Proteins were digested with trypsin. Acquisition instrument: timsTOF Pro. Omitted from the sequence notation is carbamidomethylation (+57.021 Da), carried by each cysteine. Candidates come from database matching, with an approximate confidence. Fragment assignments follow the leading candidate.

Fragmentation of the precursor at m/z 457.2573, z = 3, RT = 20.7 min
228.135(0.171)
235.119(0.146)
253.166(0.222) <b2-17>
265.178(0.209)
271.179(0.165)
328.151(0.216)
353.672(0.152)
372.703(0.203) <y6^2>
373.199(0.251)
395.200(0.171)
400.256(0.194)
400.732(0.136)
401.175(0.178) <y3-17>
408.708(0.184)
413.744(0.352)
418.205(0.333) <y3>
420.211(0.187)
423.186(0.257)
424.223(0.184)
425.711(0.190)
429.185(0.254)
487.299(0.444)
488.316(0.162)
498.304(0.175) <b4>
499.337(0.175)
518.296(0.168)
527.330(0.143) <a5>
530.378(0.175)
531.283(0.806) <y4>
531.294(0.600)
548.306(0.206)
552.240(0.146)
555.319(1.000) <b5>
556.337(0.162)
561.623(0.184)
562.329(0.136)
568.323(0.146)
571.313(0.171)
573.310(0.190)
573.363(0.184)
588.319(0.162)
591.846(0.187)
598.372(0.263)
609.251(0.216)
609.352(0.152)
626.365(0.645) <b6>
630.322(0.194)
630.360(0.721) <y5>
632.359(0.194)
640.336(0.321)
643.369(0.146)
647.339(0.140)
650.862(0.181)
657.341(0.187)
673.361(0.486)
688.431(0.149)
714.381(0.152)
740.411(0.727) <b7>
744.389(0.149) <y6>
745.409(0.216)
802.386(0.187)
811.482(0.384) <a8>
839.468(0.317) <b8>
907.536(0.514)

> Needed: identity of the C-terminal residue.
Arginine (R)

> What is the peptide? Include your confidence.
RLVEGANVINER
Confidence: 99%
Close rivals: none

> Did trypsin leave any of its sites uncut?
Count: 1. Location: after R1.

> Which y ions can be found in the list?
y3, y4, y5 and y6.

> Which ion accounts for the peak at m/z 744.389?
The peak at m/z 744.389 is the ion y6, which here means the last 6 residues (NVINER), charge 1+.

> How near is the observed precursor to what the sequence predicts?
Calculated m/z 457.2564 implies an error of +2.0 ppm.